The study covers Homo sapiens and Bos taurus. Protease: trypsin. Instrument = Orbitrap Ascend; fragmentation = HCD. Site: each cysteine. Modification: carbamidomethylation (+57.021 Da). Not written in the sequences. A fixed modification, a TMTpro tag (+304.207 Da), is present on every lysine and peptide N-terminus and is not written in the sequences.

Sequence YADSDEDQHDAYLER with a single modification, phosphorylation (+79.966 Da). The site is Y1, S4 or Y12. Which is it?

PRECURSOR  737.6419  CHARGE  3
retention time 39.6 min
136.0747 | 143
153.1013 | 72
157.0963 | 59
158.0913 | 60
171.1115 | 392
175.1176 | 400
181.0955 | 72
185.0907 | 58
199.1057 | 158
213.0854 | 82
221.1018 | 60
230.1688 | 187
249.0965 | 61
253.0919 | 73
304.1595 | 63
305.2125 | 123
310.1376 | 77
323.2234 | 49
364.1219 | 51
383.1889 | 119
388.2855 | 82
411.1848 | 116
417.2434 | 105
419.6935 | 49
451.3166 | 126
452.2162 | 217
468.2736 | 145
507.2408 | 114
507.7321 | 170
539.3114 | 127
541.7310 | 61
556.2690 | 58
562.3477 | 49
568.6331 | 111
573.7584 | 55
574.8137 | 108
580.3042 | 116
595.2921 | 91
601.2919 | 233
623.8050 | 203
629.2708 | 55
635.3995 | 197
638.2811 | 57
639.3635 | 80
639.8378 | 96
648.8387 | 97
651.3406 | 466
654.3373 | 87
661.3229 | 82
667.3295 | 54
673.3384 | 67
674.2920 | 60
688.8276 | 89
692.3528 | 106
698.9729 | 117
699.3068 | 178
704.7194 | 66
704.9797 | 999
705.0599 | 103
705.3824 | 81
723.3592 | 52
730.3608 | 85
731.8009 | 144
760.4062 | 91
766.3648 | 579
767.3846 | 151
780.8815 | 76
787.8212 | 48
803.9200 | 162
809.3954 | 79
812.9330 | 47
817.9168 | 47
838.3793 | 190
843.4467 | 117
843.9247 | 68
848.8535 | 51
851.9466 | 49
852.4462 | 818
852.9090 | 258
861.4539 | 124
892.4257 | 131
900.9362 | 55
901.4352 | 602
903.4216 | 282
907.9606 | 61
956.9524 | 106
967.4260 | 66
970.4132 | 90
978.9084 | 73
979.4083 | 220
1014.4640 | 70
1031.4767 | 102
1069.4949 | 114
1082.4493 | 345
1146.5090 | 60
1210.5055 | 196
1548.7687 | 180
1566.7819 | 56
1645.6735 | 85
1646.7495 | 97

S4 is the modified position, so the peptide reads YADS(ph)DEDQHDAYLER. b1 at 468.2736, b2 at 539.3114 and b3 at 654.3373 will fit S4 but will not fit Y1. A modification at S4 accounts for y5 at 651.3406, y6 at 766.3648 and y7 at 903.4216, whereas one at Y12 does not.

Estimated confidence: secure
Peaks accounted for:
  175.1176 y1
  304.1595 y2
  417.2434 y3
  580.3042 y4
  651.3406 y5
  766.3648 y6
  903.4216 y7
  452.2162 y7 2+
  1031.4767 y8
  1146.5090 y9
  573.7584 y9 2+
  638.2811 y10 2+
  468.2736 b1
  539.3114 b2
  654.3373 b3
  158.0913 y1-NH3
  1014.4640 y8-NH3
  507.2408 y8-H2O 2+
  507.7321 y8-NH3 2+
  629.2708 y10-H2O 2+
  787.8212 y13-H3PO4 2+
  1645.6735 y14-H3PO4
  723.3592 b4-H3PO4
  838.3793 b5-H3PO4
  967.4260 b6-H3PO4
  1082.4493 b7-H3PO4
  1210.5055 b8-H3PO4
  674.2920 b9-H3PO4 2+
  731.8009 b10-H3PO4 2+
  848.8535 b12-H3PO4 2+
  704.9797 p-H3PO4 3+
  253.0919 HD internal
  136.0747 imm. Y
  305.2125 intact tag